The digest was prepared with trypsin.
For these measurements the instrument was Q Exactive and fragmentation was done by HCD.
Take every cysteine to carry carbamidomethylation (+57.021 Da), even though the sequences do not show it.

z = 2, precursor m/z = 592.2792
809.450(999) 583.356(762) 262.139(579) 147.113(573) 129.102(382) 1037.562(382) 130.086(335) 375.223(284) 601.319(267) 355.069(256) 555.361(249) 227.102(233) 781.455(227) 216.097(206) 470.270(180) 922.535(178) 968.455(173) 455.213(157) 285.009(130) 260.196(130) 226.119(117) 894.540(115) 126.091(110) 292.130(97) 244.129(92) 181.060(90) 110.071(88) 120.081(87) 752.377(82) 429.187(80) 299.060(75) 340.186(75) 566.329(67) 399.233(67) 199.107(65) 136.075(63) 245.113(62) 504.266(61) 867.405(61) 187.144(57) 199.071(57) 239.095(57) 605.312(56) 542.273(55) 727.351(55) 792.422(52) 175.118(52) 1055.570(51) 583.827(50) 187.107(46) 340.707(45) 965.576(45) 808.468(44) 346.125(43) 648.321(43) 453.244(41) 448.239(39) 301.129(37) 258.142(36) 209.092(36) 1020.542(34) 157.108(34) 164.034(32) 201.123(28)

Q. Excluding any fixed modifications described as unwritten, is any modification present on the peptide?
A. No modifications to list.

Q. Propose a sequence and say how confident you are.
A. SQTDFTEDLK
How sure: firm
Runners-up: nothing close

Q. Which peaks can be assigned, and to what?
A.
120.081 → imm. F
129.102 → y(1)-H2O
130.086 → y(1)-NH3
147.113 → y(1)
199.071 → b(2)-NH3
216.097 → b(2)
260.196 → y(2)
346.125 → internal TED
375.223 → y(3)
504.266 → y(4)
605.312 → y(5)
752.377 → y(6)
867.405 → y(7)
968.455 → y(8)